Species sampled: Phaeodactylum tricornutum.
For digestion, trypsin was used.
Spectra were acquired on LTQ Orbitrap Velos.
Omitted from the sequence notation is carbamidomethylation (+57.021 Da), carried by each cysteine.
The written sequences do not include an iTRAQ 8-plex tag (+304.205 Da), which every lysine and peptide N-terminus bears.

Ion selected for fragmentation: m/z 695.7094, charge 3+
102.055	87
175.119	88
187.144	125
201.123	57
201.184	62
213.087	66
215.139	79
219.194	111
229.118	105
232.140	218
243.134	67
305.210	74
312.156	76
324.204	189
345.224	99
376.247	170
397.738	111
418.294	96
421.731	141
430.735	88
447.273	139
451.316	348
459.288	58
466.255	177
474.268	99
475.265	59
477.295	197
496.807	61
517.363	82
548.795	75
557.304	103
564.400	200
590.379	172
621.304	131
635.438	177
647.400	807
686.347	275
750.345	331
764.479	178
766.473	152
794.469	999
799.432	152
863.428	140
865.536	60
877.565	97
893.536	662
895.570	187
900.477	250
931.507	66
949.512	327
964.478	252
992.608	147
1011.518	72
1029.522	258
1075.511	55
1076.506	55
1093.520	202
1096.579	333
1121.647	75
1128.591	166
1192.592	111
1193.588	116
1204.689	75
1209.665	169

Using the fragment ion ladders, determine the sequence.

Charge 3+ and m/z 695.7094 put the neutral mass of the precursor at 2084.106 Da.

We read the y series from the C-terminus, starting from water plus a proton (19.018):
y1 175.119: +156.101 = R
y2 232.140: +57.021 = G
y3 345.224: +113.084 = L/I
y4 474.268: +129.044 = E
y5 621.304: +147.036 = M(+15.99)
y6 750.345: +129.041 = E
y7 863.428: +113.083 = L/I
y8 964.478: +101.050 = T
y9 1093.520: +129.042 = E
y10 1192.592: +99.072 = V
Beyond the last y ion, up to the whole peptide (MH+): 892.52 = residues left unassigned

Series: b; read from: N-terminus; start: a proton (1.007):
b1 376.247: +375.240 = A with the terminal +304.21
b2 477.295: +101.048 = T
b3 590.379: +113.084 = L/I
b4 647.400: +57.021 = G
b5 794.469: +147.069 = F
b6 893.536: +99.067 = V
b7 992.608: +99.072 = V
b8 1121.647: +129.039 = E

The peptide that matches is ATIGFVVETIEM[Oxidation]ELGR, with a calculated mass of 2084.113 Da. The steps do not tell L from I, so the letters chosen there are not shown by the ladders.

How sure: 99%
Peak labels: 102.06 -> imm E, 175.12 -> y1, 187.14 -> internal TI-28, 201.12 -> internal VE-28, 215.14 -> internal TI, 229.12 -> internal VE, 232.14 -> y2, 243.13 -> internal IE, 305.21 -> intact tag, 345.22 -> y3, 376.25 -> b1, 459.29 -> b2-18, 474.27 -> y4, 477.30 -> b2, 557.30 -> y5-64, 590.38 -> b3, 621.30 -> y5, 647.40 -> b4, 686.35 -> y6-64, 750.35 -> y6, 766.47 -> a5, 794.47 -> b5, 799.43 -> y7-64, 863.43 -> y7, 893.54 -> b6, 900.48 -> y8-64, 964.48 -> y8, 992.61 -> b7, 1029.52 -> y9-64, 1075.51 -> y9-18, 1076.51 -> y9-17, 1093.52 -> y9, 1121.65 -> b8, 1128.59 -> y10-64, 1192.59 -> y10, 1193.59 -> y10 iso1, 1204.69 -> b9-18